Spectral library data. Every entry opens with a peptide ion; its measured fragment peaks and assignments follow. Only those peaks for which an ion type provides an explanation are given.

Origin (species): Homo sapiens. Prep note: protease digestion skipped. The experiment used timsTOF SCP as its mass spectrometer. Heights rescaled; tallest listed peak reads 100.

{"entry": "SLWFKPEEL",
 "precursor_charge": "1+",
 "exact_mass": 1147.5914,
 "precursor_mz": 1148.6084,
 "ions": [[276.173,15,"int(FK)"],[359.210,7,"a3"],[387.205,100,"b3"],[462.250,30,"int(WFK)"],[469.231,26,"y4-H2O"],[487.258,16,"y4"],[506.274,17,"a4"],[516.260,4,"b4-H2O"],[534.273,47,"b4"],[597.324,19,"y5-H2O"],[615.338,58,"y5"],[645.359,4,"b5-NH3"],[662.356,6,"b5"],[745.378,6,"y6-NH3"],[759.418,20,"b6"],[762.417,27,"y6"],[948.495,15,"y7"],[1017.528,3,"b8"],[1131.554,6,"parent-NH3"]]}
How sure: 99%

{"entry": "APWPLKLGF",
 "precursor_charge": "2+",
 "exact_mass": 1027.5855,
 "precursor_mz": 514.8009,
 "ions": [[339.243,1,"int(PLK)"],[355.176,1,"b3"],[452.321,3,"int(PLKL)"],[464.288,2,"y4"],[577.364,3,"y5"],[674.423,50,"y6"],[843.486,4,"y7-NH3"],[860.501,27,"y7"],[863.516,2,"b8"],[957.558,18,"y8"],[1028.581,100,"parent"]]}
How sure: 99%